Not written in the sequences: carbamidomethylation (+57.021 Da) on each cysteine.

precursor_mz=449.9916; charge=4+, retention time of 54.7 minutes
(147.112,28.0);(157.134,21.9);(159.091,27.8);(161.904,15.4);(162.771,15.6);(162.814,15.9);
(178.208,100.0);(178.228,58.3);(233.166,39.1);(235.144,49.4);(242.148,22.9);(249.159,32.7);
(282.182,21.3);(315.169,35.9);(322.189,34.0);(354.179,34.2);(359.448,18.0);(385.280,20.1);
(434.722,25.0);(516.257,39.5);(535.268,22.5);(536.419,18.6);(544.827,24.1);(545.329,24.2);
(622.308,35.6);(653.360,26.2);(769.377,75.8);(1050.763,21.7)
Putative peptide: EK(gg)PLALYVFSHNHK (prob. 0.99)
PTMs: a diglycine remnant of ubiquitin on K2
Formula: C83H125N23O22
Monoisotopic mass: 1795.9370 Da
Share of listed intensity explained: 34%
Bonds covered: 7 of 13
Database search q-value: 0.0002
Source protein: Aldehyde dehydrogenase family 3 member A2 (ALDH3A2, P51648)
Interpreted peaks:
147.112  y1
282.182  internal-PLA
354.179  b2-H2O
434.722  y7 2+
516.257  y8 2+
535.268  y4
622.308  y5
653.360  b5
769.377  y6

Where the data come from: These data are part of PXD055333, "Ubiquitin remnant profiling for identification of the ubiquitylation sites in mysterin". The sample under study is from Homo sapiens. Cleavage enzyme: trypsin. Which instrument and fragmentation? Orbitrap Fusion Lumos and HCD.